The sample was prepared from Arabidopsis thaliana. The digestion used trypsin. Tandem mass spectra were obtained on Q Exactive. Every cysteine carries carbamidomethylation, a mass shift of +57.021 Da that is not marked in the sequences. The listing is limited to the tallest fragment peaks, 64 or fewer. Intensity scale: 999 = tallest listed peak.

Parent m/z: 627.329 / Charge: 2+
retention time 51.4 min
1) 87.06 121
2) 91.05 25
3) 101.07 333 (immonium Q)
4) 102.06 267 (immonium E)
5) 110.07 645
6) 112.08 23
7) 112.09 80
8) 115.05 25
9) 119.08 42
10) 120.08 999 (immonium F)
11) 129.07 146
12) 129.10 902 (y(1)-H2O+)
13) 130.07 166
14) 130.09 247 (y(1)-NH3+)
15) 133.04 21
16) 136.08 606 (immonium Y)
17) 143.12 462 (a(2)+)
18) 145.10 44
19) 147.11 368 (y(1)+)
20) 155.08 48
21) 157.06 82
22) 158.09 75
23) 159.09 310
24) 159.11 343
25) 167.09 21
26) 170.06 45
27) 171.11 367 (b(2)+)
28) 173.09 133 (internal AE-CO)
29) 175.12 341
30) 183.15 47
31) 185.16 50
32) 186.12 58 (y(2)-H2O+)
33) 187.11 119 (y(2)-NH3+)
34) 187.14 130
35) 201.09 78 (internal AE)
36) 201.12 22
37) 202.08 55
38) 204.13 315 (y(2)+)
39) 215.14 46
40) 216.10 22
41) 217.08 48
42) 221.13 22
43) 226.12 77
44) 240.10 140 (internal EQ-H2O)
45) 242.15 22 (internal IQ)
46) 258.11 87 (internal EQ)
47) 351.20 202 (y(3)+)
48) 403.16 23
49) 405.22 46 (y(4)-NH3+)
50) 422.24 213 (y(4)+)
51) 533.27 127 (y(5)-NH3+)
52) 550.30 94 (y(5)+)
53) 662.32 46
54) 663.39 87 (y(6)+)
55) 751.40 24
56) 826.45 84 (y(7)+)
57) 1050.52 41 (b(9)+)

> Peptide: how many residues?
11 residues.

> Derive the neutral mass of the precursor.
The value is 1252.643 Da, the product of (m/z − 1.00728) and 2.

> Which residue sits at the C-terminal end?
Lysine [K].

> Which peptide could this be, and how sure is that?
VAEQYIQAFGK, 0.99